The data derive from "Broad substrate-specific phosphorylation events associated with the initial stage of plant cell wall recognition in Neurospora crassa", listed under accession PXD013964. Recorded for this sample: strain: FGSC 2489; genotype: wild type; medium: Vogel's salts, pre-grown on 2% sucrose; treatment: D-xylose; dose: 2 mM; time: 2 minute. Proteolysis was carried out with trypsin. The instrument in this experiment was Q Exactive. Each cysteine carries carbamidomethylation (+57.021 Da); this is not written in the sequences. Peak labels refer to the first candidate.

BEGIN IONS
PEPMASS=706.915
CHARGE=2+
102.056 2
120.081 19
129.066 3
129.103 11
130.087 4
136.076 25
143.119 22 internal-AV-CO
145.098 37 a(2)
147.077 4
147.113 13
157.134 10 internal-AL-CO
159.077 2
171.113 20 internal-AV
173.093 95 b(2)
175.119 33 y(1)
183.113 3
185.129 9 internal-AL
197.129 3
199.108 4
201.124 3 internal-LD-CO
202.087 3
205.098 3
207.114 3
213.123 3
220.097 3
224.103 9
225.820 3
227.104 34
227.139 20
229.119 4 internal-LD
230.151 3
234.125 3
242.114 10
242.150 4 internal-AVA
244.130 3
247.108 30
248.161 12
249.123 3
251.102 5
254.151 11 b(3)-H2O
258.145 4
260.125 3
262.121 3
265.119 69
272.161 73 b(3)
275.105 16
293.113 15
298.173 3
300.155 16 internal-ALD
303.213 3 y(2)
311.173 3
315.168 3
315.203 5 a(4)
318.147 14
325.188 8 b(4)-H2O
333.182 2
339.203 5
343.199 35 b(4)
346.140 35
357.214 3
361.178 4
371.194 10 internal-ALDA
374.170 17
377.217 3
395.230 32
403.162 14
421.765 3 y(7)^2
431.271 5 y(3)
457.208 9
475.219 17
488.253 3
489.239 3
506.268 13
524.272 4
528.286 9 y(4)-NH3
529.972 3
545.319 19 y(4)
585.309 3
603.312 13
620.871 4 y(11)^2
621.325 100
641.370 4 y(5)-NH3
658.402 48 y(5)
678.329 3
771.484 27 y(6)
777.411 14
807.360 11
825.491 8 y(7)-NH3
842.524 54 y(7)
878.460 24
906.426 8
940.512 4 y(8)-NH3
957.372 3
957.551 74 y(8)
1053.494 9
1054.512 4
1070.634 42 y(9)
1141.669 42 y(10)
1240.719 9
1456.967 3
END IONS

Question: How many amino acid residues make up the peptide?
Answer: It contains 13 residues.

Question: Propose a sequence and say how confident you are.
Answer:
- TAVALDAILNQKR (confident, 99%)